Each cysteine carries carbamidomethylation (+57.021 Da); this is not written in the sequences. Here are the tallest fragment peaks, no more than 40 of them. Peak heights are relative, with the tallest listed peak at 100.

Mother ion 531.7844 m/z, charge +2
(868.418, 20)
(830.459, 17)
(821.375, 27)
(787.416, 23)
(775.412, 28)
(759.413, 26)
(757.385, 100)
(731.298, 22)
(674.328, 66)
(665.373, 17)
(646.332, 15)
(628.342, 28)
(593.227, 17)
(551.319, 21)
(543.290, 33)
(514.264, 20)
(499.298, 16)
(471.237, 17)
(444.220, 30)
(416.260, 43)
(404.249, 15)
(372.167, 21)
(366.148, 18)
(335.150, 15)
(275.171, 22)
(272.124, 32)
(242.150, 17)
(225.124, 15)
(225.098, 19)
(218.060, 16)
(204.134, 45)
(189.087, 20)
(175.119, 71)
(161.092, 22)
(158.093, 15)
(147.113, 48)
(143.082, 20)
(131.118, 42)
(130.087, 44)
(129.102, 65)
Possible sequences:
- STVSHFVGTK	0.99
Modifications: none
Chemical formula: C47H75N13O15
Calculated monoisotopic mass: 1061.5506 Da
Precursor error: +3.5 ppm
Intensity explained: 26%
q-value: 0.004
Source protein: Prostate and testis expressed protein 4 (Pate4, Q09098)
Residues: 53-62
Neutral mass: 1061.554 Da
Annotated peaks:
129.102	y1-H2O
147.113	y1
130.087	y1-NH3
775.412	y7
161.092	a2
372.167	SHF internal
551.319	y5
189.087	b2
471.237	VSHF internal
404.249	y4

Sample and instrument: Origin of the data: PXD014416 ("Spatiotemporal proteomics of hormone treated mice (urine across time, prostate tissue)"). The biological material was derived from Mus musculus. Experimental condition: material: prostate; treatment: untreated; time: 8 weeks. The protease here was trypsin. Mass spectrometer: Q Exactive. Fragmentation method: HCD.